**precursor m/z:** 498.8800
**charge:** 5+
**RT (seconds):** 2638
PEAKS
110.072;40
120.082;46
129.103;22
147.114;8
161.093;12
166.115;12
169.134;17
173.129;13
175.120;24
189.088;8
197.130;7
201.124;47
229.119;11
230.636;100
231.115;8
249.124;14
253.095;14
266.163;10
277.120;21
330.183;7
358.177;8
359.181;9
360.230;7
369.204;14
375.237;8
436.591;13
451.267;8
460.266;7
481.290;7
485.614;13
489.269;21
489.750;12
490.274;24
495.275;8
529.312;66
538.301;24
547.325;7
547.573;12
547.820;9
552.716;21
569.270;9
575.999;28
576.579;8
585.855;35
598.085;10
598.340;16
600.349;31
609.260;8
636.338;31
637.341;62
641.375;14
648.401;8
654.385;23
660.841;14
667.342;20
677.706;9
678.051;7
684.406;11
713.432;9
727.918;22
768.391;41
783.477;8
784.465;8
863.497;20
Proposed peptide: TSDHKPVSALFHIGVKVVDERR - very high, 99%
Calculated monoisotopic mass: 2489.3503 Da
Cleavages seen: 12 of 21
Taxon: Homo sapiens
Residues whose order the peaks leave open: T1-S2, D3-K5, P6-V7, S8-A9, G14-V15, K16-D19
Assignments:
- y3^2, 230.64
- y9^2, 529.31
- imm(F), 120.08
- imm(H), 110.07
- y10^2, 585.86
- y15^3, 576.00
- y1, 175.12
- y11^2, 654.39
- y12^2, 727.92
- y15^2, 863.50
- int. PV-28, 169.13
- b12^2, 660.84
- y17^3, 641.38
- int. DH, 253.10
- y11^3, 436.59
- y12^3, 485.61
- y2^2, 166.12
- a2, 161.09
- int. HK, 266.16
- b19^3, 677.71
- b5, 569.27
- y13^2, 784.47
- y7^2, 451.27
- precursor-18^5, 495.28
- b2, 189.09
- y3, 460.27
- int. PV, 197.13

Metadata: organism=Homo sapiens. Proteins were subjected to digestion with trypsin. Fragmentation was done with HCD.